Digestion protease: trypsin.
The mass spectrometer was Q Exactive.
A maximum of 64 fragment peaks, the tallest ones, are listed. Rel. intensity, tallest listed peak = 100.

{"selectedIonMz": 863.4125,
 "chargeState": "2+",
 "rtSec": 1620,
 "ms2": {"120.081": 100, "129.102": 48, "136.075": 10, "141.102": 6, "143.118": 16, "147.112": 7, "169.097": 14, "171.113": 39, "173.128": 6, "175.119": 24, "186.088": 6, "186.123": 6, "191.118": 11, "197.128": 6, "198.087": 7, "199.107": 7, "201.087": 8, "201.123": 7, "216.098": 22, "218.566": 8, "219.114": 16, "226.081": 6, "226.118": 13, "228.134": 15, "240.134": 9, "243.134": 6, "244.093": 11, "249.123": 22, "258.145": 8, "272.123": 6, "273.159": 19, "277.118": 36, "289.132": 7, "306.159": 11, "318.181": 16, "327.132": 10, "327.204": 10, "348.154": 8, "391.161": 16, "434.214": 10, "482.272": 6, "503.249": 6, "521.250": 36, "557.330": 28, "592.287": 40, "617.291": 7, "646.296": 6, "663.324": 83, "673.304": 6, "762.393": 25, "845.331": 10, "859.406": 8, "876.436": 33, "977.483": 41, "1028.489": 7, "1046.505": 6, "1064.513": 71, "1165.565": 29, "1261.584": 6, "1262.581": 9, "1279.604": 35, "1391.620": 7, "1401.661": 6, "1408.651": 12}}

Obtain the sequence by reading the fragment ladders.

Precursor: m/z 863.4125; charge: 2+; neutral mass: 1724.810 Da.

y ions read from the C-terminal end; the starting point is water plus a proton (19.018):
y1 175.119: +156.101 = R
y2 306.159: +131.040 = M
y3 434.214: +128.055 = Q
y4 521.250: +87.036 = S
y5 592.287: +71.037 = A
y6 663.324: +71.037 = A
y7 762.393: +99.069 = V
y8 876.436: +114.043 = N
y9 977.483: +101.047 = T
y10 1064.513: +87.030 = S
y11 1165.565: +101.052 = T
y12 1279.604: +114.039 = N
y13 1408.651: +129.047 = E
Intact peptide (MH+) less the final y ion: 317.17 = a gap, not read here

b series, reading in from the N-terminus, initial value a proton (1.007):
b2 171.113: +170.106 = possibly A + V, or G + L/I
b3 318.181: +147.068 = F

From these steps alone: [170.106]FENTSTNVAASQMR.

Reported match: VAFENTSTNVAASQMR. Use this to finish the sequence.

- VA: calculated 170.106, observed 170.106
Total: 1724.815 Da calculated, 1724.810 Da from the precursor.

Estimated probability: 99%
What each peak is:
120.081: immonium F
143.118: a2
171.113: b2
175.119: y1
191.118: internal AF-CO
198.087: internal NT-H2O
216.098: internal NT
219.114: internal AF
226.081: internal EN-H2O
244.093: internal EN
249.123: internal FE-CO
277.118: internal FE
289.132: y2-NH3
306.159: y2
318.181: b3
348.154: internal AFE
391.161: internal FEN
434.214: y3
521.250: y4
592.287: y5
646.296: y6-NH3
663.324: y6
762.393: y7
859.406: y8-NH3
876.436: y8
977.483: y9
1046.505: y10-H2O
1064.513: y10
1165.565: y11
1261.584: y12-H2O
1262.581: y12-NH3
1279.604: y12
1391.620: y13-NH3
1408.651: y13